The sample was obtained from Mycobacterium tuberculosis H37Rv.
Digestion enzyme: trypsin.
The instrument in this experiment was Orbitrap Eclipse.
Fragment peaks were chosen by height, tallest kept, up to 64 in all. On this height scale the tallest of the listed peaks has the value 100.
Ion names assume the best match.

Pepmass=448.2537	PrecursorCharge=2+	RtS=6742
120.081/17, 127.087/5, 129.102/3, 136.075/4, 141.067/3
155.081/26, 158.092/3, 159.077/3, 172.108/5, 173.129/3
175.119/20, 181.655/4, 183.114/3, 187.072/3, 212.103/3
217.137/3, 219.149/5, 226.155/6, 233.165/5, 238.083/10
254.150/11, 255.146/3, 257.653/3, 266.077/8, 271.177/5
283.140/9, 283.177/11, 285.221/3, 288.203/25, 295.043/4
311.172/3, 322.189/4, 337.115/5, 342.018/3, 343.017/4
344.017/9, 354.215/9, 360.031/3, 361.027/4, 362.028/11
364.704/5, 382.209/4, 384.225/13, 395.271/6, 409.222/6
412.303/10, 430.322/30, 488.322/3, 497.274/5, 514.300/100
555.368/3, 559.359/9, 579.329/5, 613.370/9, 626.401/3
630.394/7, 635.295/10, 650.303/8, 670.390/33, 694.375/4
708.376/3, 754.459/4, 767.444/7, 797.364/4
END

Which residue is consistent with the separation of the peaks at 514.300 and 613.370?
Delta = 99.070; match: valine (V) (residue mass 99.068).

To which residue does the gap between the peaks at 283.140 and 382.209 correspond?
The separation is 99.069, consistent with valine (V) at residue mass 99.068.

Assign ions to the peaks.
175.119 (y1 +R), 288.203 (y2 +L), 514.300 (y4 +PE), 257.653 (y4^2), 613.370 (y5 +V), 670.390 (y6 +G), 767.444 (y7 +P), 384.225 (y7^2), 283.140 (b4), 382.209 (b5 +V), 158.092 (y1-17), 271.177 (y2-17), 497.274 (y4-17), 255.146 (a4), 354.215 (a5), 127.087 (int. GP-28), 155.081 (int. GP), 212.103 (int. GPG), 254.150 (int. PGV), 311.172 (int. GPGV)

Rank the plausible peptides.
AGPGVPELR
Est. probability: 0.99

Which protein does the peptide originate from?
Orotidine 5'-phosphate decarboxylase (pyrF, P9WIU3), residues 250 to 258.

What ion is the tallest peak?
Peak at m/z 514.300, assigned y4: the last 4 residues (PELR), charge 1+.

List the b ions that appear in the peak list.
b4 and b5.